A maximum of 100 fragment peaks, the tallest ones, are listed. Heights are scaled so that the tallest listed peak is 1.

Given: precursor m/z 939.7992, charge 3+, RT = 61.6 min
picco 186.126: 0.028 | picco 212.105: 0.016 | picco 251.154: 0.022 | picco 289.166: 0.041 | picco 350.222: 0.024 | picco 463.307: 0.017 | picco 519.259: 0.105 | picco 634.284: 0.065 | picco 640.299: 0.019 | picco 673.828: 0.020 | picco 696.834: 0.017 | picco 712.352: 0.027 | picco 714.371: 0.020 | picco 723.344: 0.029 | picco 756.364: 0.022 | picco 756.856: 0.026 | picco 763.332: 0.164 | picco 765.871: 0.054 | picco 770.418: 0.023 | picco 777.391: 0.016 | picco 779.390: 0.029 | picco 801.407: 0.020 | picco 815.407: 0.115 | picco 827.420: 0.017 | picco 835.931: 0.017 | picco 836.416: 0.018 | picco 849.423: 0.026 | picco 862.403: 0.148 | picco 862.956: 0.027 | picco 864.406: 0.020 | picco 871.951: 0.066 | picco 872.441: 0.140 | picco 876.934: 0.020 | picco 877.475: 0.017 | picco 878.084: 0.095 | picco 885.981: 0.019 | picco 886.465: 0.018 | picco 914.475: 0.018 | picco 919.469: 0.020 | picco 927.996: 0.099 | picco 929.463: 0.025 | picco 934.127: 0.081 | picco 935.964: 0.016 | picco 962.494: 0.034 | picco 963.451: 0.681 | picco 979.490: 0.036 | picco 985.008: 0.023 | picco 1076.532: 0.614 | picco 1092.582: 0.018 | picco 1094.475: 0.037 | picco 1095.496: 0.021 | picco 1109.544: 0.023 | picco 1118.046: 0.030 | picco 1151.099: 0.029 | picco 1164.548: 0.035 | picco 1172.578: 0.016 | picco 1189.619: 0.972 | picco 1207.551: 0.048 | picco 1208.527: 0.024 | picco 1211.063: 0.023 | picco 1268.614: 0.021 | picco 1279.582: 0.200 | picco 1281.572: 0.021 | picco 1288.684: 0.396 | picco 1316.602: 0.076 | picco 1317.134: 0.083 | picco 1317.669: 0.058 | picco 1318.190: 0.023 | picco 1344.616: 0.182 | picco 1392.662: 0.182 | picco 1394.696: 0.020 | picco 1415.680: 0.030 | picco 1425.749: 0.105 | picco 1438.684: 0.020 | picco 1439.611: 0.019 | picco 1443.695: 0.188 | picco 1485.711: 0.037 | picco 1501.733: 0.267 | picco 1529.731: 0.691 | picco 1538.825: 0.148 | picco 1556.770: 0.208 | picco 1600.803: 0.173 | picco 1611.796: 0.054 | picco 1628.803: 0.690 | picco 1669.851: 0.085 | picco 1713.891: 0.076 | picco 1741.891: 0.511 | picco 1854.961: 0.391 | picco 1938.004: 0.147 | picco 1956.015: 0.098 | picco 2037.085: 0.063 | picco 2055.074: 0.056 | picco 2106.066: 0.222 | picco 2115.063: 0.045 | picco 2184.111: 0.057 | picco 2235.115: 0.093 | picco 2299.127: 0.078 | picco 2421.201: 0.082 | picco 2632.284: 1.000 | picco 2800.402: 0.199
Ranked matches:
1. GKPNWEHLSDDLHVLITVEDTENR - 0.99
Mods: none; Calculated mass: 2816.3729 Da; Bonds covered: 18 of 23; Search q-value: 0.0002; Order not fixed by the main ion series: G1-K2, P3-N4, S9-D10, T21-E22, N23-R24
Annotation:
ion	m/z
y2	289.166
y4	519.259
y5	634.284
y6	763.332
y7	862.403
y8	963.451
y9	1076.532
y10	1189.619
y11	1288.684
y12	1425.749
y13	1538.825
y14^2	827.420
y17^2	985.008
y18	2106.066
y19	2235.115
y19^2	1118.046
y20	2421.201
y22	2632.284
b2	186.126
b6	712.352
b7	849.423
b8	962.494
b10	1164.548
b11	1279.582
b11^2	640.299
b12	1392.662
b12^2	696.834
b13	1529.731
b14	1628.803
b15	1741.891
b16	1854.961
b16^2	927.996
b17	1956.015
b18	2055.074
b19	2184.111
b19^2	1092.582
b20	2299.127
y10-NH3	1172.578
y19-NH3^2	1109.544
b13-H2O^2	756.364
b13-NH3^2	756.856
b14-NH3	1611.796
b16-NH3^2	919.469
b17-H2O	1938.004
b18-H2O	2037.085
a13	1501.733
a14	1600.803
a15	1713.891
parent-NH3^3	934.127
internal-PN	212.105
internal-HL	251.154
internal-LHV	350.222
internal-LHVL	463.307

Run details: Sample source (organism): Drosophila melanogaster. Sample details: strain: S2 cells; material: nuclear extract; extract: immunoprecipitation eluate. Digestion protease: trypsin. The experiment used Orbitrap Fusion Lumos as its mass spectrometer.